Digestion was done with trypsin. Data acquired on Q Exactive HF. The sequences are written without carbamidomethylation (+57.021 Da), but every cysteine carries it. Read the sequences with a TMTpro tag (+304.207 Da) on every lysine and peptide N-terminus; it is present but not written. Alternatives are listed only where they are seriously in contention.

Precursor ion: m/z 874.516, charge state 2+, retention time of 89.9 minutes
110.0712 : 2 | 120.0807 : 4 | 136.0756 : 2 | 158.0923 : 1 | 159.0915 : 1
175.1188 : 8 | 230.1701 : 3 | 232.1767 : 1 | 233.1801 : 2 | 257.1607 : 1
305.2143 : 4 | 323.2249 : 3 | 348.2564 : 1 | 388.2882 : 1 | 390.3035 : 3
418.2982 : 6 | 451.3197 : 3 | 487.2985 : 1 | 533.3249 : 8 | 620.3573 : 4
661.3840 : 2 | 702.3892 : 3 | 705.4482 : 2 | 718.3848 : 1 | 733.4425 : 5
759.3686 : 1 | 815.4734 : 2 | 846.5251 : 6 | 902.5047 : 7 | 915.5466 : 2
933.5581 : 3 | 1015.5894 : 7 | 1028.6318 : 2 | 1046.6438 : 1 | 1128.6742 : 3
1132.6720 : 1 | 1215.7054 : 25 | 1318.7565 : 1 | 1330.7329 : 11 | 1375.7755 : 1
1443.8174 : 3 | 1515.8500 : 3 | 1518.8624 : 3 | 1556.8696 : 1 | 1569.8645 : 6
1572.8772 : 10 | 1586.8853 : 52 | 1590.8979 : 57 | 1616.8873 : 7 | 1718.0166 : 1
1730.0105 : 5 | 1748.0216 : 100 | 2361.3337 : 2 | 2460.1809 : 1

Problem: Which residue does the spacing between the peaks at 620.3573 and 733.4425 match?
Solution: The match is leucine or isoleucine (L/I): gap 113.0852, residue mass 113.0841.

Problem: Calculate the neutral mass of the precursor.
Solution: Taking the proton mass 1.00728 off the m/z and then multiplying by 2 gives 1747.017 Da.

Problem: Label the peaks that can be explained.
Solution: 158.0923 y1-NH3, 175.1188 y1, 257.1607 y2-NH3, 305.2143 tag ion, 390.3035 a1, 418.2982 b1, 487.2985 y5, 533.3249 b2, 620.3573 b3, 702.3892 y7, 705.4482 a4, 733.4425 b4, 815.4734 y8, 846.5251 b5, 902.5047 y9, 915.5466 b6-H2O, 933.5581 b6, 1015.5894 y10, 1028.6318 b7-H2O, 1046.6438 b7, 1128.6742 y11, 1215.7054 y12, 1318.7565 b10, 1330.7329 y13, 1375.7755 b11, 1748.0216 prec

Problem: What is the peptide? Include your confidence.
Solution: LDSILSLSQGGVVR - 0.99